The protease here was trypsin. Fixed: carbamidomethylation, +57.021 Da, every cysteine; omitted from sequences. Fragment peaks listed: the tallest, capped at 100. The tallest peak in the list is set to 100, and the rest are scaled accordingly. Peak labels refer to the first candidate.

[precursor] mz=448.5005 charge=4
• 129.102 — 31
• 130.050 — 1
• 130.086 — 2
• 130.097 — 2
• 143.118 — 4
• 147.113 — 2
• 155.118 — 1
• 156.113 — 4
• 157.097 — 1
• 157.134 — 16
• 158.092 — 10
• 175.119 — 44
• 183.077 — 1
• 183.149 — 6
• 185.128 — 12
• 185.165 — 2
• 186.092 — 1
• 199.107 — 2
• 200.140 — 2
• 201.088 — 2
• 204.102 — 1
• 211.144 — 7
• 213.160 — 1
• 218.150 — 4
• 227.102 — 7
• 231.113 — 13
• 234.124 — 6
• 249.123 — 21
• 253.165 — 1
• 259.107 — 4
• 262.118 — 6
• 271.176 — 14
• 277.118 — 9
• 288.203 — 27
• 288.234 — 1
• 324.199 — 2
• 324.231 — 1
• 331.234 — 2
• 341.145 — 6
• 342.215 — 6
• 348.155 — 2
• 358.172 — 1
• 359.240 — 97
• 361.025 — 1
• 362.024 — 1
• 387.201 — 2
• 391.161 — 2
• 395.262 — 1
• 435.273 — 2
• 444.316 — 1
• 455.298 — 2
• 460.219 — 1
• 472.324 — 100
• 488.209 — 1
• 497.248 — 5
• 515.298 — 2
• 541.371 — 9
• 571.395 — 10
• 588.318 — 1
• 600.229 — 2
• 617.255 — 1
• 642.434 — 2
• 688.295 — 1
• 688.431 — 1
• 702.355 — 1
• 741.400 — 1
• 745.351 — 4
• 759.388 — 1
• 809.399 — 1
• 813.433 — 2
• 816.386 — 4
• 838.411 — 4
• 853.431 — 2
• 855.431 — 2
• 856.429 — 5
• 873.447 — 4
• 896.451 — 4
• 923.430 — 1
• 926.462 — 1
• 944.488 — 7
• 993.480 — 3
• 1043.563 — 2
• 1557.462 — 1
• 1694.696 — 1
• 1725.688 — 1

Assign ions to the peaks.
175.119	y1
288.203	y2
359.240	y3
472.324	y4
571.395	y5
642.434	y6
277.118	b2
873.447	b7
158.092	y1-NH3
271.176	y2-NH3
342.215	y3-NH3
455.298	y4-NH3
259.107	b2-H2O
387.201	b3-H2O
515.298	b4-H2O
741.400	b6-H2O
855.431	b7-H2O
249.123	a2
157.134	int. LA-CO
183.077	int. EA-H2O
185.128	int. LA
185.165	int. VL-CO
199.107	int. PE-CO
201.088	int. EA
213.160	int. VL
227.102	int. PE
234.124	int. NF-CO
262.118	int. NF
341.145	int. PEN
348.155	int. FEA
391.161	int. ENF
617.255	int. PENFE
688.295	int. PENFEA

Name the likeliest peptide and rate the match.
EFKKPENFEAVLALR, 0.99

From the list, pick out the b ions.
b2 and b7.